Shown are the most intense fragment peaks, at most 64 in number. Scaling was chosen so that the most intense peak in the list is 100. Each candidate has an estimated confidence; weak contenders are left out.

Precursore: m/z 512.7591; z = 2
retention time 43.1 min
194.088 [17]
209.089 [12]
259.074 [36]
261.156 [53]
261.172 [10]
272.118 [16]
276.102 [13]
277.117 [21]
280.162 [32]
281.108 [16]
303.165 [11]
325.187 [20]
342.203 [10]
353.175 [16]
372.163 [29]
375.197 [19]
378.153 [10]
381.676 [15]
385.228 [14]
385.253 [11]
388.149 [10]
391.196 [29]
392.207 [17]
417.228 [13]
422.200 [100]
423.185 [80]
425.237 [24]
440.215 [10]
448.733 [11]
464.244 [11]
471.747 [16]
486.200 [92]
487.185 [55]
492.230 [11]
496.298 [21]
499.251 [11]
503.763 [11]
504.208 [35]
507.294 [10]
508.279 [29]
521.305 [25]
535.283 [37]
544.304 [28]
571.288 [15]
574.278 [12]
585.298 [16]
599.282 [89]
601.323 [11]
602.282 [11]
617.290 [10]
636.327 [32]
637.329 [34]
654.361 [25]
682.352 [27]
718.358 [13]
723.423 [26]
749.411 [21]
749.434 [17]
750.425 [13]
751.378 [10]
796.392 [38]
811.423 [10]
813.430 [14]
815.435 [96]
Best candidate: QM(+15.99)LDIFNK (very strong, 99%)
Mods: oxidation on M2 | Elemental formula: C45H73N11O14S | Monoisotopic mass: 1023.5059 Da | Error: -2.2 ppm | Intensity explained: 37% | Bond coverage: 6 of 7 | Measured neutral mass: 1023.504 Da | Stretches of unproven order: N7-K8
Fragment assignments:
259.074: b2-NH3
261.156: y2
276.102: b2
325.187: b3-CH4SO
372.163: b3-NH3
375.197: internal-IFN
391.196: y3-NH3
440.215: y7-NH3 2+
448.733: y7 2+
486.200: b4-H2O
487.185: b4-NH3
503.763: p-H2O 2+
504.208: b4
521.305: y4
599.282: b5-H2O
617.290: b5
636.327: y5
749.411: y6

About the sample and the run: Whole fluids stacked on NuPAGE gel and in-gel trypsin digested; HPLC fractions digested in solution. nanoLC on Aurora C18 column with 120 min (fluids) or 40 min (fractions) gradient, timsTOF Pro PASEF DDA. Digested with trypsin. These spectra were measured on timsTOF Pro.